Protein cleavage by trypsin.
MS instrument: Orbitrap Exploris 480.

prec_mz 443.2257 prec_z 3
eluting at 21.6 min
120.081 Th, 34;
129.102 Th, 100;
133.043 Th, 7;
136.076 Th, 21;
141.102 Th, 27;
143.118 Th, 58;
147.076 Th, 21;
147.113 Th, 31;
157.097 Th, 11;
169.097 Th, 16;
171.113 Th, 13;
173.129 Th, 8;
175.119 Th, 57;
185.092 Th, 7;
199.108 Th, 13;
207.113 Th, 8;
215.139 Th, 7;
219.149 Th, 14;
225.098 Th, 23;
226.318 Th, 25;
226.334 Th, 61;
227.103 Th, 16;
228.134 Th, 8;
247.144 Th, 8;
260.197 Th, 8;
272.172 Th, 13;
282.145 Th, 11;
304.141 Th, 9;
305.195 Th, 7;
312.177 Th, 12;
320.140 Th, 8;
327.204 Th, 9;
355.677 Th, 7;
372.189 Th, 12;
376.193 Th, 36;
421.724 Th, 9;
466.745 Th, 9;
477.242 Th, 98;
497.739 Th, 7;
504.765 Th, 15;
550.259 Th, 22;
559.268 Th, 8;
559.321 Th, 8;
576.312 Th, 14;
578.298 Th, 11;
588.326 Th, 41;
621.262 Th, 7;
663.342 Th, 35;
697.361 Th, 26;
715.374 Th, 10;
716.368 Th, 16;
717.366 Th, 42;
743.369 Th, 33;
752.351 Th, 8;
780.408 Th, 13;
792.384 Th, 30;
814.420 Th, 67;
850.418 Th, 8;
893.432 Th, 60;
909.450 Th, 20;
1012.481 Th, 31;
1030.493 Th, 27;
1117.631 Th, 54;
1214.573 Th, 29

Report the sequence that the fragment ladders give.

The neutral mass is 1326.655 Da for the 3+ precursor at m/z 443.2257.

The y ladder begins at 19.018 (water plus a proton) and is read from the C-terminus:
y1 175.119: +156.101 = R
y3 376.193: +201.074 = a gap (could be N + S, in either order)
y4 477.242: +101.049 = T
y5 576.312: +99.070 = V
y6 663.342: +87.030 = S
y7 792.384: +129.042 = E
y8 893.432: +101.048 = T
y9 1030.493: +137.061 = H
y11 1214.573: +184.080 = a gap (could be P + S, in either order)
Gap between the last y ion and the whole peptide (MH+): 113.09 = L/I

The steps fix L<gap 184.080>HTESVT<gap 201.074>R, where a mass stands for residues that they leave open. L is written for L/I.

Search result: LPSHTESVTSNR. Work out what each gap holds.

PS weighs 184.085, for the gap of 184.080.
SN weighs 201.075, for the gap of 201.074.
Peptide mass: 1326.653 Da (calculated).

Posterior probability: 99%
Fragment annotation: y1 at 175.119; y3 at 376.193; y4 at 477.242; y5 at 576.312; y6 at 663.342; y7 at 792.384; y8 at 893.432; y9 at 1030.493; y10(2+) at 559.268; y11 at 1214.573; b7 at 752.351; y9-18 at 1012.481; y10-18(2+) at 550.259